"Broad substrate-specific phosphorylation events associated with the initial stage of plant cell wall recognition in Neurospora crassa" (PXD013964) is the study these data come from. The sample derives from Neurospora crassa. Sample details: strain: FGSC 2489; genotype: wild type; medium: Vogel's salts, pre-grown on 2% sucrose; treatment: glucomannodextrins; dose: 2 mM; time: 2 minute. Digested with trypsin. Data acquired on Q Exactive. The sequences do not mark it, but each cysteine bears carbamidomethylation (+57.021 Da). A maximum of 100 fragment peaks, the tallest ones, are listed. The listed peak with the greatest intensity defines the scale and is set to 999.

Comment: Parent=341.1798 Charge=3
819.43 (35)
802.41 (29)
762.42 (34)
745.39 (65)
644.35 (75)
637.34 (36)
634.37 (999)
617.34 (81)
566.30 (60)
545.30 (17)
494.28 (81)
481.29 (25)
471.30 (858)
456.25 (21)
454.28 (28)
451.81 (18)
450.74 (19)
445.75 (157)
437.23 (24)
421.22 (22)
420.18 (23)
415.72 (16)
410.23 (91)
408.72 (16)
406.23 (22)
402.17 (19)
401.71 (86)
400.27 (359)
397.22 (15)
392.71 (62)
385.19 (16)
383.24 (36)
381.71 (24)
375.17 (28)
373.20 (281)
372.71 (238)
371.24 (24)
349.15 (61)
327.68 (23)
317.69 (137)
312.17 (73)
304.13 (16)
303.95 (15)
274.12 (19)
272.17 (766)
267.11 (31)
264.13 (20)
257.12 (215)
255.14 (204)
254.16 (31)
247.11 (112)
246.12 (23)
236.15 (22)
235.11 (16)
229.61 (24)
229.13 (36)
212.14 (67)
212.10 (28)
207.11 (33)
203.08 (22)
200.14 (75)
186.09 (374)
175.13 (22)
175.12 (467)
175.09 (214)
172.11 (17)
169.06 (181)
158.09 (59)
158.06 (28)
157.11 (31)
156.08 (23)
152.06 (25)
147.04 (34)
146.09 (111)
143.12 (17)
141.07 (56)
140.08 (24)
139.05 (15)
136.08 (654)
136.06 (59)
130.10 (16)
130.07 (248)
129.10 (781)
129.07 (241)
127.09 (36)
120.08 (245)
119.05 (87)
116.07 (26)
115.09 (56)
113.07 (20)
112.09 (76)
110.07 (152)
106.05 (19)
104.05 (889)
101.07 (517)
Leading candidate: MAGQYAKPR
P(correct): 99%
Competing matches: none
Mods: none
Molecular formula: C44H72N14O12S
Calculated mass: 1020.5175 Da
Precursor mass error: +0.1 ppm
Intensity explained: 69%
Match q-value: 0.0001
Precursor neutral mass: 1020.518 Da
Identified fragments: y1 = 175.12, y2 = 272.17, y3 = 400.27, y4 = 471.30, y4²⁺ = 236.15, y5 = 634.37, y5²⁺ = 317.69, y6 = 762.42, y6²⁺ = 381.71, y7²⁺ = 410.23, y8²⁺ = 445.75, b2 = 203.08, y1-H2O = 157.11, y1-NH3 = 158.09, y2-H2O = 254.16, y2-NH3 = 255.14, y3-NH3 = 383.24, y4-NH3 = 454.28, y5-NH3 = 617.34, y6-NH3 = 745.39, y6-NH3²⁺ = 373.20, y7-NH3²⁺ = 401.71, y8-NH3²⁺ = 437.23, a2 = 175.09, int(AG) = 129.07, int(GQ) = 186.09, int(AK) = 200.14, int(YA-CO) = 207.11, int(YA) = 235.11, int(AGQ) = 257.12, int(GQY) = 349.15, immonium Q = 101.07, immonium M = 104.05, immonium R-NH3 = 112.09, immonium Y = 136.08